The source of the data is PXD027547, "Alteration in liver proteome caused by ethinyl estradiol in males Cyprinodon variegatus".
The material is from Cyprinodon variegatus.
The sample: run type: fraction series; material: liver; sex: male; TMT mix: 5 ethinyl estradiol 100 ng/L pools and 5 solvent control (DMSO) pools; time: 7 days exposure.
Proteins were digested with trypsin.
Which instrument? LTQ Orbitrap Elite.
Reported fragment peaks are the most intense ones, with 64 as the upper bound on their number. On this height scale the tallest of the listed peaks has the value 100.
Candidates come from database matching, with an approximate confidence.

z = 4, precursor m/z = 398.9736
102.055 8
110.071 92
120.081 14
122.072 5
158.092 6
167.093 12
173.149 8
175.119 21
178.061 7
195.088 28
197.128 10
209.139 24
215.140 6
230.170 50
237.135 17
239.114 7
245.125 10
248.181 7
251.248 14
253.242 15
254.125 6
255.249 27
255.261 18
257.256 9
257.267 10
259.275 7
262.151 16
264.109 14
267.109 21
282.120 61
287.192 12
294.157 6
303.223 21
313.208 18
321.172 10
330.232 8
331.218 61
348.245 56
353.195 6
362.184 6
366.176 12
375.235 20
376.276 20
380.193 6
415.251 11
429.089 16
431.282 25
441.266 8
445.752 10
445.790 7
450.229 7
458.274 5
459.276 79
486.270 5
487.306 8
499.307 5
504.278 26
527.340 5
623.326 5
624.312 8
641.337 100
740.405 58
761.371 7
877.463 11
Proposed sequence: [TMT6plex]-TQISGHVHELSR
Confidence: almost certain, 99%
Other candidates: none in contention
Mods: a TMT 6/10/11-plex tag on the N-terminus | Elemental formula: C65[13C]4H114N21[15N]O21 | Monoisotopic mass: 1591.8633 Da | Explained intensity: 70% | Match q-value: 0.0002 | Protein: Phenylalanine-4-hydroxylase (A0A3Q2D4E9) | Protein positions: 125-136 | Order not fixed by the main ion series: I3-G5
Peaks accounted for:
| m/z | ion |
|---|---|
| 102.055 | imm. E |
| 110.071 | imm. H |
| 158.092 | y1-NH3 |
| 167.093 | int(GH-CO) |
| 175.119 | y1 |
| 195.088 | int(GH) |
| 209.139 | int(HV-CO) |
| 230.170 | intact tag |
| 237.135 | int(HV) |
| 239.114 | int(HE-CO) |
| 245.125 | y2-NH3 |
| 262.151 | y2 |
| 264.109 | int(SGH-H2O) |
| 267.109 | int(HE) |
| 282.120 | int(SGH) |
| 294.157 | int(GHV) |
| 303.223 | a1 |
| 321.172 | y5^2 |
| 331.218 | b1 |
| 362.184 | int(HEL-H2O) |
| 366.176 | int(VHE) |
| 375.235 | y3 |
| 380.193 | int(HEL) |
| 431.282 | a2 |
| 441.266 | b2-H2O |
| 459.276 | b2 |
| 486.270 | y4-H2O |
| 504.278 | y4 |
| 623.326 | y5-H2O |
| 624.312 | y5-NH3 |
| 641.337 | y5 |
| 740.405 | y6 |
| 877.463 | y7 |